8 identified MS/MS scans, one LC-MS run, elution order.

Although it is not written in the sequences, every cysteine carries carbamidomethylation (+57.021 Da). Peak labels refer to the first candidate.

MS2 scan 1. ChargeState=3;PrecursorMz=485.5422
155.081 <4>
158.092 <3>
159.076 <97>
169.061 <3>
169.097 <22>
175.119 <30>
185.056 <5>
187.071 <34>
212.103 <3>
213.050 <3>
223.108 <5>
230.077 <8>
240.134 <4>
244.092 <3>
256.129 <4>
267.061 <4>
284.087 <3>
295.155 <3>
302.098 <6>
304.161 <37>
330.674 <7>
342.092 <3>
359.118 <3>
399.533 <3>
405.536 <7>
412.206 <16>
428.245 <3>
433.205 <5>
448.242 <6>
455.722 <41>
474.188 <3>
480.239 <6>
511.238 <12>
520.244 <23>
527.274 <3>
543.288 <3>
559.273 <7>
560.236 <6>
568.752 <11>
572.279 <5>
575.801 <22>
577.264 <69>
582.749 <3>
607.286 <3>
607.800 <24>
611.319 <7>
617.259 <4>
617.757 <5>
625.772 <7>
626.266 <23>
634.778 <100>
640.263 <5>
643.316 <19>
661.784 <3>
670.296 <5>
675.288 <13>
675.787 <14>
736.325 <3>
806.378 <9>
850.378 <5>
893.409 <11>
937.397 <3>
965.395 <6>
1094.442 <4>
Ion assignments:
175.119 → y1 +R
304.161 → y2 +E
433.205 → y3 +E
295.155 → y4++ +R
330.674 → y5++ +A
412.206 → y6++ +Y
455.722 → y7++ +S
520.244 → y8++ +E
577.264 → y9++ +N
634.778 → y10++ +D
670.296 → y11++ +A
187.071 → b2 +DA
302.098 → b3 +D
158.092 → y1-NH3
572.279 → y4-NH3
643.316 → y5-NH3
806.378 → y6-NH3
893.409 → y7-NH3
511.238 → y8-H2O++
568.752 → y9-NH3++
625.772 → y10-H2O++
626.266 → y10-NH3++
661.784 → y11-NH3++
169.061 → b2-H2O
284.087 → b3-H2O
159.076 → a2
230.077 → int(DN)
244.092 → int(NE)
359.118 → int(DNE)
Match: DADNESYAREER - 0.99

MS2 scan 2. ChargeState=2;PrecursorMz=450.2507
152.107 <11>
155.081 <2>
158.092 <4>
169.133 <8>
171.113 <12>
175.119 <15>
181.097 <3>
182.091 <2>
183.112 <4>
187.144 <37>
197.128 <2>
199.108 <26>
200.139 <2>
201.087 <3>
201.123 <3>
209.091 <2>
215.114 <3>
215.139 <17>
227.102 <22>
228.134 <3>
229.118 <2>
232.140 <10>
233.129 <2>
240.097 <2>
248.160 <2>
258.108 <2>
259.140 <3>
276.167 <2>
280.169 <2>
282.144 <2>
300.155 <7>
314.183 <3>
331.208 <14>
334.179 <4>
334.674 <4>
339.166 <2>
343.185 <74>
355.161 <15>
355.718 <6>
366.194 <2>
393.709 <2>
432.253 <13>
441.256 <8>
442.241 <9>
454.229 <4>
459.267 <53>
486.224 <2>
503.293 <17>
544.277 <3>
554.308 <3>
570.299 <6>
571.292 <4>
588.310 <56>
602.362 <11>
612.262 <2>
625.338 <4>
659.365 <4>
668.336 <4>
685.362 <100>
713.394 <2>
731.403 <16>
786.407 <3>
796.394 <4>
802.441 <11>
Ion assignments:
175.119 → y1 +R
232.140 → y2 +G
331.208 → y3 +V
459.267 → y4 +Q
588.310 → y5 +E
685.362 → y6 +P
343.185 → y6++
786.407 → y7 +T
393.709 → y7++
215.139 → b2 +LT
158.092 → y1-NH3
215.114 → y2-NH3
314.183 → y3-NH3
441.256 → y4-H2O
442.241 → y4-NH3
570.299 → y5-H2O
668.336 → y6-NH3
334.179 → y6-H2O++
334.674 → y6-NH3++
197.128 → b2-H2O
187.144 → a2
171.113 → int(TP-CO)
181.097 → int(TP-H2O)
199.108 → int(TP)
200.139 → int(QV-CO)
209.091 → int(PE-H2O)
227.102 → int(PE)
228.134 → int(QV)
240.097 → int(EQ-H2O)
258.108 → int(EQ)
355.161 → int(PEQ)
454.229 → int(PEQV)
Match: LTPEQVGR - 0.99

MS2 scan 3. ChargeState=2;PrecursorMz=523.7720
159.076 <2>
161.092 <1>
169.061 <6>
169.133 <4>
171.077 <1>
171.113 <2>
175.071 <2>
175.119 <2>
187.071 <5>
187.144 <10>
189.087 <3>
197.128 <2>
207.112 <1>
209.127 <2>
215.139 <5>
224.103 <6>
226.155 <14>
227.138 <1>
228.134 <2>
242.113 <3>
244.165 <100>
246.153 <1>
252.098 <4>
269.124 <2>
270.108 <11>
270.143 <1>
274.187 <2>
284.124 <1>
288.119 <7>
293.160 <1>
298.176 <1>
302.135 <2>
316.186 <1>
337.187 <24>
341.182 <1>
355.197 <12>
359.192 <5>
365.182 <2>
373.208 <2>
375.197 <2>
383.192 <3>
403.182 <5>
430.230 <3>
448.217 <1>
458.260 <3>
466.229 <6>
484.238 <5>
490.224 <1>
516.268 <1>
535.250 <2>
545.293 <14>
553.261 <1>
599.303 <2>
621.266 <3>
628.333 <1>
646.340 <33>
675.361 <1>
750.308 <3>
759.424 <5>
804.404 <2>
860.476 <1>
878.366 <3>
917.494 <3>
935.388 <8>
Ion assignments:
244.165 → y2 +PK
359.192 → y3 +D
458.260 → y4 +V
545.293 → y5 +S
646.340 → y6 +T
759.424 → y7 +I
860.476 → y8 +T
917.494 → y9 +G
187.071 → b2 +EG
288.119 → b3 +T
226.155 → y2-H2O
227.138 → y2-NH3
341.182 → y3-H2O
628.333 → y6-H2O
169.061 → b2-H2O
270.108 → b3-H2O
383.192 → b4-H2O
484.238 → b5-H2O
159.076 → a2
161.092 → int(TS-CO)
171.077 → int(TS-H2O)
187.144 → int(TI-CO)
189.087 → int(TS)
197.128 → int(TI-H2O)
215.139 → int(TI)
284.124 → int(SVD-H2O)
298.176 → int(TIT-H2O)
302.135 → int(SVD)
316.186 → int(TIT)
373.208 → int(GTIT)
403.182 → int(TSVD)
Match: EGTITSVDPK - 0.99
Further peaks fit a co-eluting peptide: LGGAEMDEAR (2+, m/z 524.74): b2 171.113, y1 175.119, b3 228.134, y3 375.197, y4 490.224, y5 621.266, y6 750.308, y8 878.366, y9 935.388

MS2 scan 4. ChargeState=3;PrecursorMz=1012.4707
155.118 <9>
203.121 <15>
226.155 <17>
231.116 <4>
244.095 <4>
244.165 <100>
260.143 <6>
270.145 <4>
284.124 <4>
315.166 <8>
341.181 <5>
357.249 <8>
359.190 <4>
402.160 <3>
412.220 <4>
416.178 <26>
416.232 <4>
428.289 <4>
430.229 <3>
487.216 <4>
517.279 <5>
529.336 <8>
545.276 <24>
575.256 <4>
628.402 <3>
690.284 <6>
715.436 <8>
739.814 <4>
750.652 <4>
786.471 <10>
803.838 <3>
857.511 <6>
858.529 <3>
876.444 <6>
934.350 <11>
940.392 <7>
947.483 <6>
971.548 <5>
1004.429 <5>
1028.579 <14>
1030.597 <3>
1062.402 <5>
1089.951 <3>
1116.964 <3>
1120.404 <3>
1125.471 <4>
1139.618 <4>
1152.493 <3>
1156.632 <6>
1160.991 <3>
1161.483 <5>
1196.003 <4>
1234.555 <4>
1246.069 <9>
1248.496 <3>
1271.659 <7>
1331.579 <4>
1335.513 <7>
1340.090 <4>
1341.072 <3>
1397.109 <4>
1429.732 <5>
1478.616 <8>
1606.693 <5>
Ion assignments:
244.165 → y2 +PK
357.249 → y3 +I
428.289 → y4 +A
529.336 → y5 +T
628.402 → y6 +V
715.436 → y7 +S
786.471 → y8 +A
857.511 → y9 +A
971.548 → y10 +N
1028.579 → y11 +G
1156.632 → y12 +Q
1271.659 → y13 +D
1429.732 → y15 +GT
1246.069 → y25++
231.116 → b2 +VM
416.232 → b4 +KG
545.276 → b5 +E
876.444 → b8 +PPH
947.483 → b9 +A
1234.555 → b12 +GDD
1478.616 → b14 +ED
739.814 → b14++
1606.693 → b15 +Q
803.838 → b15++
940.392 → b18++ +GTD
1004.429 → b19++ +Q
1089.951 → b21++ +GN
1125.471 → b22++ +A
1160.991 → b23++ +A
1340.090 → b27++
226.155 → y2-H2O
1139.618 → y12-NH3
1116.964 → b22-NH3++
1152.493 → b23-NH3++
1196.003 → b24-NH3++
1331.579 → b27-NH3++
203.121 → a2
517.279 → a5
244.095 → int(DQ)
260.143 → int(MK)
284.124 → int(GEP)
315.166 → int(KGE)
359.190 → int(ASVT)
402.160 → int(DQGT)
412.220 → int(KGEP)
575.256 → int(PPHAGD)
1161.483 → b23++ isotope
Match: VMKGEPPHAGDDEDQGTDQGNAASVTAIPK - 0.99

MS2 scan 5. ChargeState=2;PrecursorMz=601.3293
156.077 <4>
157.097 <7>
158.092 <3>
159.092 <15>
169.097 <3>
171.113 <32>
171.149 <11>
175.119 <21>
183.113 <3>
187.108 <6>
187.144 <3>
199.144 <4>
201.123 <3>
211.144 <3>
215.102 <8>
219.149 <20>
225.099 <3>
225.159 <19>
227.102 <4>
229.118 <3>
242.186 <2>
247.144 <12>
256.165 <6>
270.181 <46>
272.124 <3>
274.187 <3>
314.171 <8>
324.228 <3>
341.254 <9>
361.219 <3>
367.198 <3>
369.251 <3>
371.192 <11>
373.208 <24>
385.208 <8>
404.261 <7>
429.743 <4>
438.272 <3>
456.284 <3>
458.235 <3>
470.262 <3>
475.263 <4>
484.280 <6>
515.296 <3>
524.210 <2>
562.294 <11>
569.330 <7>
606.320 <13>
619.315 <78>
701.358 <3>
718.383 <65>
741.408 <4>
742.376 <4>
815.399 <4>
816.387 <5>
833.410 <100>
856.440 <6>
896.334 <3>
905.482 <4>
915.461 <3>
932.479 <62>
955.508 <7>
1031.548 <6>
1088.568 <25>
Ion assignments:
175.119 → y1 +R
274.187 → y2 +V
361.219 → y3 +S
475.263 → y4 +N
562.294 → y5 +S
619.315 → y6 +G
718.383 → y7 +V
833.410 → y8 +D
932.479 → y9 +V
1031.548 → y10 +V
1088.568 → y11 +G
171.113 → b2 +IG
270.181 → b3 +V
369.251 → b4 +V
484.280 → b5 +D
158.092 → y1-NH3
458.235 → y4-NH3
701.358 → y7-NH3
815.399 → y8-H2O
816.387 → y8-NH3
915.461 → y9-NH3
242.186 → a3
341.254 → a4
456.284 → a5
157.097 → int(GV)
169.097 → int(SV-H2O)
171.149 → int(VV-CO)
187.108 → int(SV)
199.144 → int(VV)
215.102 → int(VD)
256.165 → int(GVV)
272.124 → int(DVG)
314.171 → int(VVD)
371.192 → int(GVVD)
Match: IGVVDVGSNSVR - 0.99

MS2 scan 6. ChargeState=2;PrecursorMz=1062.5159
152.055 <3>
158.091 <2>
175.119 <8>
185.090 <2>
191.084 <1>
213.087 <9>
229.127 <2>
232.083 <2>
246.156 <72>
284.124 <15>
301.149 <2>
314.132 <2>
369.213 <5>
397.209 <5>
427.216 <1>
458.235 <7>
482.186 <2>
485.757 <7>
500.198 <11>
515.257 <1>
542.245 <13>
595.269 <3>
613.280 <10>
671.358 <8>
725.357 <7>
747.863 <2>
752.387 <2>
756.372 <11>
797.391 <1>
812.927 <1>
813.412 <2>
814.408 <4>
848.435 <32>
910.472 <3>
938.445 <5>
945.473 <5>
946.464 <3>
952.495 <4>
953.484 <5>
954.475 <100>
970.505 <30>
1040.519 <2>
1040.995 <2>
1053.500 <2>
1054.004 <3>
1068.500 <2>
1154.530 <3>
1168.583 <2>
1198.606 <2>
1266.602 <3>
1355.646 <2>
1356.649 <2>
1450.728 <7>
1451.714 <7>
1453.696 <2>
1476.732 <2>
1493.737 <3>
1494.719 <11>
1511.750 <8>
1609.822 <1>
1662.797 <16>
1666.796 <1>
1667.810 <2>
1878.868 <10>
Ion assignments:
175.119 → y1 +R
246.156 → y2 +A
458.235 → y4 +PD
671.358 → y6 +GR
970.505 → y9 +GLE
1198.606 → y11 +ID
1511.750 → y14 +PSE
756.372 → y14++
812.927 → y15++ +L
848.435 → y16++ +A
954.475 → y18++ +PD
314.132 → b3 +TDP
500.198 → b5 +DA
613.280 → b6 +L
1154.530 → b11
1666.796 → b16
1878.868 → b18 +PD
158.091 → y1-NH3
229.127 → y2-NH3
952.495 → y9-H2O
953.484 → y9-NH3
1068.500 → y10-NH3
1493.737 → y14-H2O
1494.719 → y14-NH3
747.863 → y14-NH3++
945.473 → y18-H2O++
482.186 → b5-H2O
595.269 → b6-H2O
1053.500 → precursor-H2O++
1054.004 → precursor-NH3++
185.090 → int(PS)
213.087 → int(DP)
284.124 → int(PDA)
369.213 → int(ALPS)
397.209 → int(PDAL)
427.216 → int(LPSE)
542.245 → int(PSEID)
Match: TDPDALPSEIDGLEGRPDAR - 0.99

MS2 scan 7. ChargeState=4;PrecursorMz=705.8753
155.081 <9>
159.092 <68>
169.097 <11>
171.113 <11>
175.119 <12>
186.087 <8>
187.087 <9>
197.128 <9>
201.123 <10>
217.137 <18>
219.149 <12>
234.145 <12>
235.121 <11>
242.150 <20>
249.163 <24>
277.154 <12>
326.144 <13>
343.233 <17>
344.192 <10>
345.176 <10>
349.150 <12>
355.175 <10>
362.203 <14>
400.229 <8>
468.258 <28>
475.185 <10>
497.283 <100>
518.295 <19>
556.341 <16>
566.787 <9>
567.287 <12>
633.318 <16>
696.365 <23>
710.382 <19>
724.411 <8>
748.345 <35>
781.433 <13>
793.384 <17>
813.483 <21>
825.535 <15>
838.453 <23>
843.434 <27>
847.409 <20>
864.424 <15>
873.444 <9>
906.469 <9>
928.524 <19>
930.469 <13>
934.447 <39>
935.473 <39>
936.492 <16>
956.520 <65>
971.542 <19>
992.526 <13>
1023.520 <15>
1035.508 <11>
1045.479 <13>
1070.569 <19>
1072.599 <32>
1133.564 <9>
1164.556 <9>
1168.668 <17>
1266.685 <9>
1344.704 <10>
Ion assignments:
175.119 → y1 +R
400.229 → y4 +AGP
497.283 → y5 +P
724.411 → y7 +NI
781.433 → y8 +G
838.453 → y9 +G
468.258 → y10++ +P
992.526 → y11 +G
696.365 → b6
843.434 → b7 +F
956.520 → b8 +I
906.469 → b16-NH3++
201.123 → a2
928.524 → a8
242.150 → int(IGA)
326.144 → int(PGGN)
349.150 → int(GAYG)
Match: IDRVPDFIPKDQIGAYGPGGNIPAGPR - 0.90
Further peaks fit a co-eluting peptide: IYGQFSPAWQSVDDGVQSK (3+, m/z 704.67): y2 234.145, b2 277.154, y3 362.203, y5 518.295, y6 633.318, y7 748.345, b7 793.384, b8 864.424, y9 934.447

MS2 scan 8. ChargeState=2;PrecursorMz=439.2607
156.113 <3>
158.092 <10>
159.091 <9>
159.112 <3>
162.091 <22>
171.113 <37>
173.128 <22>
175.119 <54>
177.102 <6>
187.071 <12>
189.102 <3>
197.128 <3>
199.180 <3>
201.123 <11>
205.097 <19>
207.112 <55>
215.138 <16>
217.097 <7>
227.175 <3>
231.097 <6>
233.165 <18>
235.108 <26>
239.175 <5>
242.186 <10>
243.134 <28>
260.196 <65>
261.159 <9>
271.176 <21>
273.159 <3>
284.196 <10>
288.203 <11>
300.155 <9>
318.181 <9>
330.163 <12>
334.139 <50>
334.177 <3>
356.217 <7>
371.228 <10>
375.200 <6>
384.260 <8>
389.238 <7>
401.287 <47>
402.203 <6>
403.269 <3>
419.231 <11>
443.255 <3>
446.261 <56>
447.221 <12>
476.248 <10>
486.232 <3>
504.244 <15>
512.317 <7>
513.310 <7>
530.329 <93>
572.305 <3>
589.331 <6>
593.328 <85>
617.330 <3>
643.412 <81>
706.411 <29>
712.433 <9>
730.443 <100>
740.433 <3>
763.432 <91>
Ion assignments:
175.119 → y1 +R
288.203 → y2 +L
401.287 → y3 +I
530.329 → y4 +E
643.412 → y5 +I
730.443 → y6 +S
235.108 → b2 +FS
158.092 → y1-NH3
271.176 → y2-NH3
384.260 → y3-NH3
512.317 → y4-H2O
712.433 → y6-H2O
217.097 → b2-H2O
572.305 → b5-H2O
207.112 → a2
173.128 → int(SI-CO)
199.180 → int(IL-CO)
201.123 → int(SI)
215.138 → int(IE-CO)
227.175 → int(IL)
243.134 → int(IE)
330.163 → int(SIE)
356.217 → int(IEI)
Match: FSIEILR - 0.99

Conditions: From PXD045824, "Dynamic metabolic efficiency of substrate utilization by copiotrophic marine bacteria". Organisms in this study: Alteromonas macleodii and Ruegeria pomeroyi DSS-3. Recorded for this sample: strain: DSS-3; material: cells; medium: glucose + acetate. Protease for the digest: trypsin. For these measurements the instrument was Orbitrap Fusion.